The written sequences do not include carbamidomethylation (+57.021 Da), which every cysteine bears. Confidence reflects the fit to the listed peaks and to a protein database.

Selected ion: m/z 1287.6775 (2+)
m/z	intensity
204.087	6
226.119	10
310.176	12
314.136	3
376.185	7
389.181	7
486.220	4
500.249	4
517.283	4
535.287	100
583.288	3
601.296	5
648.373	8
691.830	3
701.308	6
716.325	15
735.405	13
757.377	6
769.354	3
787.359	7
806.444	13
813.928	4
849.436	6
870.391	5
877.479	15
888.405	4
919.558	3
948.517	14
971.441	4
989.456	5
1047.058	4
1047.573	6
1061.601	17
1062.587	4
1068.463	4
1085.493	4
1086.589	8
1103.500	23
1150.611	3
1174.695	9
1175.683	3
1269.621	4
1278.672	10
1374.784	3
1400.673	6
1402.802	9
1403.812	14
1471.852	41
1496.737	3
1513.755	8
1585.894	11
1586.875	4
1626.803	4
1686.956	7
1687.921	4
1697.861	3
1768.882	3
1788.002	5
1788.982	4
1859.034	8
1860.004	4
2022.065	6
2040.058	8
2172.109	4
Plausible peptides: {"(-17.03)-QYKPTDATTNPSLILAAASLPQYK": "near certain"}
Modified residues: cyclisation to pyroglutamate on the N-terminus
Elemental formula: C117H184N28O37
Mass error: +1.1 ppm
Share of listed intensity explained: 82%
Bond coverage: 19 of 23
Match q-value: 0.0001
Protein match: Transaldolase (PSYICH_LOCUS2941, A0A9P0CM88)
Taxon: Psylliodes chrysocephalus
Measured neutral mass: 2573.340 Da
Order taken from the database: Q1-Y2, S12-L13, P21-Q22, Y23-K24
Ion assignments:
310.176 y2
535.287 y4
648.373 y5
735.405 y6
806.444 y7
877.479 y8
948.517 y9
1061.601 y10
1174.695 y11
1374.784 y13
1471.852 y14
1585.894 y15
1686.956 y16
1788.002 y17
1859.034 y18
1086.589 y21²⁺
1150.611 y22²⁺
500.249 b4
601.296 b5
716.325 b6
787.359 b7
888.405 b8
989.456 b9
1103.500 b10
1400.673 b13
1513.755 b14
757.377 b14²⁺
813.928 b15²⁺
1697.861 b16
849.436 b16²⁺
1768.882 b17
2040.058 b20
583.288 b5-H2O
769.354 b7-H2O
870.391 b8-H2O
971.441 b9-H2O
1085.493 b10-H2O
691.830 b13-H2O²⁺
1496.737 b14-NH3
2022.065 b20-H2O
1278.672 parent-H2O²⁺
226.119 internal PQ
314.136 internal PTD
389.181 internal PQY
486.220 internal PTDAT

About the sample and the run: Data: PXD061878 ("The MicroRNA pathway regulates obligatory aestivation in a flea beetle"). Organism(s): Psylliodes chrysocephalus. Conditions of this sample: material: whole body, adult females (pool of 4). The digest was prepared with trypsin. MS instrument: Q Exactive | fragmentation: HCD.